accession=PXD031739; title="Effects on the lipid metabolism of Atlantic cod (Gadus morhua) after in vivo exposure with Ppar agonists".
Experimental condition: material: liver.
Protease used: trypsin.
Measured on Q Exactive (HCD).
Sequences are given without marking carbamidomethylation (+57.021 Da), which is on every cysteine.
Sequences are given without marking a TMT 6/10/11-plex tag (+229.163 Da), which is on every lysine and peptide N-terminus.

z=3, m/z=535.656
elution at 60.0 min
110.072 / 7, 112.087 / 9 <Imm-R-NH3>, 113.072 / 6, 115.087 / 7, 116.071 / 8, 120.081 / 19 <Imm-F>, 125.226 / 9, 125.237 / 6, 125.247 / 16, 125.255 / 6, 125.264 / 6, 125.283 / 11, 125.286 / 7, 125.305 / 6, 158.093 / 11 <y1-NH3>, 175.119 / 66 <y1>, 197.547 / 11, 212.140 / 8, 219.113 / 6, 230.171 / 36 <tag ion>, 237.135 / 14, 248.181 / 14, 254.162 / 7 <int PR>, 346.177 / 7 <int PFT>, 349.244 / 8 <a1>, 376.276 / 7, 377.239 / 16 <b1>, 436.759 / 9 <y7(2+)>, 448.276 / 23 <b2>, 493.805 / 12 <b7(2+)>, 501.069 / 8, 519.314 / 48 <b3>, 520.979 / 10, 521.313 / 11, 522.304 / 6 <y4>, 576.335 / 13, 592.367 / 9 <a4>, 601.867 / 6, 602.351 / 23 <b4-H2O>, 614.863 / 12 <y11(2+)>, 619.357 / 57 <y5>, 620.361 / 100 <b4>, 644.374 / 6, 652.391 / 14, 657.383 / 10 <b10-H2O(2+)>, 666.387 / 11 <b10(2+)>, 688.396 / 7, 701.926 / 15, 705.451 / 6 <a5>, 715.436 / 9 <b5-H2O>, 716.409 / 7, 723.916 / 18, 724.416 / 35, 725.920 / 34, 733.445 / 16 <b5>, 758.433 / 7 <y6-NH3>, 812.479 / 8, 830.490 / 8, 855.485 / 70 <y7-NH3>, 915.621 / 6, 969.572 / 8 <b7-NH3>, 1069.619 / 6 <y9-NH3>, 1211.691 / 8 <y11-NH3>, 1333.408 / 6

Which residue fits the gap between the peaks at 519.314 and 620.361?
It works out to 101.047, which fits threonine (T) (residue mass 101.048).

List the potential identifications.
FAATIPRPFTVR
Certainty: 99%
Other contenders: none

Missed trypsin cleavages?
Zero.

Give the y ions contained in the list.
y1, y4, y5, y7 and y11.

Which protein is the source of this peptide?
phenylalanine 4-monooxygenase (pah, A0A8C5AWH6), residues 368 to 379.

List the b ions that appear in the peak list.
b1, b2, b3, b4, b5, b7 and b10.